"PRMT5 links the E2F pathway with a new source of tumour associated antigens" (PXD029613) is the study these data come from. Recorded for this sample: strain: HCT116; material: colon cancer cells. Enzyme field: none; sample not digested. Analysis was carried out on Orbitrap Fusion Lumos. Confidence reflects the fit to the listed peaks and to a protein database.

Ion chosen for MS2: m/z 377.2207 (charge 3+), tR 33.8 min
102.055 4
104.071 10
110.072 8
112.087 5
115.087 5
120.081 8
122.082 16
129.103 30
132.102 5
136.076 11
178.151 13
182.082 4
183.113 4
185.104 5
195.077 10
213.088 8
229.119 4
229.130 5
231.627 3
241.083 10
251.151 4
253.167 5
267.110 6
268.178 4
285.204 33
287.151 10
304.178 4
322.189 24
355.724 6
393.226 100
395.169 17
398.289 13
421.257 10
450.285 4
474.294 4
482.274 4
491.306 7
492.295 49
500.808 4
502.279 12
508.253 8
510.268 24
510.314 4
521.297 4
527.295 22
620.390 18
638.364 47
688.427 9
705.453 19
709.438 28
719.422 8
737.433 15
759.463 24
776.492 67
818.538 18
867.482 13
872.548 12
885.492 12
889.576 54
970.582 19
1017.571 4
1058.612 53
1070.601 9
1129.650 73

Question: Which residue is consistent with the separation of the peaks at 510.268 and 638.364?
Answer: The gap comes to 128.096. The residue that fits is lysine (K), residue mass 128.095.

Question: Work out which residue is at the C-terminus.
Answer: Alanine, written A.

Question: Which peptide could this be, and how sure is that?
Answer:
* [Gln->pyro-Glu]-QEIRKVFRA | 0.99

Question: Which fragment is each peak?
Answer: imm. E 102.06 | imm. R-NH3 112.09 | imm. F 120.08 | a2 213.09 | y2-NH3 229.13 | b2 241.08 | RK internal 285.20 | FR internal 304.18 | y3 393.23 | IRK internal 398.29 | a4 482.27 | y4 492.30 | y8-H2O++ 500.81 | b4 510.27 | y5 620.39 | b5 638.36 | a6 709.44 | b6-H2O 719.42 | b6 737.43 | y6-NH3 759.46 | y6 776.49 | b7-NH3 867.48 | y7-NH3 872.55 | y7 889.58 | p 1129.65

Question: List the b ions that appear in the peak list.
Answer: b2, b4, b5 and b6.

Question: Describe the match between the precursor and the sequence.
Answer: The theoretical m/z is 377.2207, which gives an error of -0.1 ppm.

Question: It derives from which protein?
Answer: Nicotinate phosphoribosyltransferase (NAPRT, Q6XQN6), residues 329 to 337.